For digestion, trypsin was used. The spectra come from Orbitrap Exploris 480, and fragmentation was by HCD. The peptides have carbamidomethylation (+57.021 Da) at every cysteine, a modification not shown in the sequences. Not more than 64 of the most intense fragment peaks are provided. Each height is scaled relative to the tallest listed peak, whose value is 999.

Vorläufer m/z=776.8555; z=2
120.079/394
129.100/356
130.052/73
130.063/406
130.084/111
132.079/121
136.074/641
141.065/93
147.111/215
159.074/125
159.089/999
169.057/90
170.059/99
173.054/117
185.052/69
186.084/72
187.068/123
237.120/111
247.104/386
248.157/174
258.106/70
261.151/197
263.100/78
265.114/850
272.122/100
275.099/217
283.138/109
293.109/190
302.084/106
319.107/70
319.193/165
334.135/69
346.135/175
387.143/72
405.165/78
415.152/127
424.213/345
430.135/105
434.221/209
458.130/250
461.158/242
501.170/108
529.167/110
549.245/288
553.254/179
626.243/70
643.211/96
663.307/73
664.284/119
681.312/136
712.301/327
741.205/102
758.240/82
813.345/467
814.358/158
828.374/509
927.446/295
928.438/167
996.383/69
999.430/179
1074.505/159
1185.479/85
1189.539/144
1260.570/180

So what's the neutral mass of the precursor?
The m/z less the proton mass (1.00728), all multiplied by 2, is 1551.696 Da.

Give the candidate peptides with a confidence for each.
1. EYADFVFQEYGGK [99%]

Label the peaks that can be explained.
y1 = 147.111; y3 = 261.151; y4 = 424.213; y5 = 553.254; y6 = 681.312; y7 = 828.374; y8 = 927.446; y9 = 1074.505; y10 = 1189.539; y11 = 1260.570; b2 = 293.109; b5 = 626.243; y1-H2O = 129.100; y1-NH3 = 130.084; y6-H2O = 663.307; y6-NH3 = 664.284; b2-H2O = 275.099; b3-H2O = 346.135; b4-H2O = 461.158; a2 = 265.114; int. AD-CO = 159.074; int. AD = 187.068; int. QE = 258.106; int. DF = 263.100; int. ADF = 334.135; imm. F = 120.079; imm. Y = 136.074

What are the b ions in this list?
b2 and b5.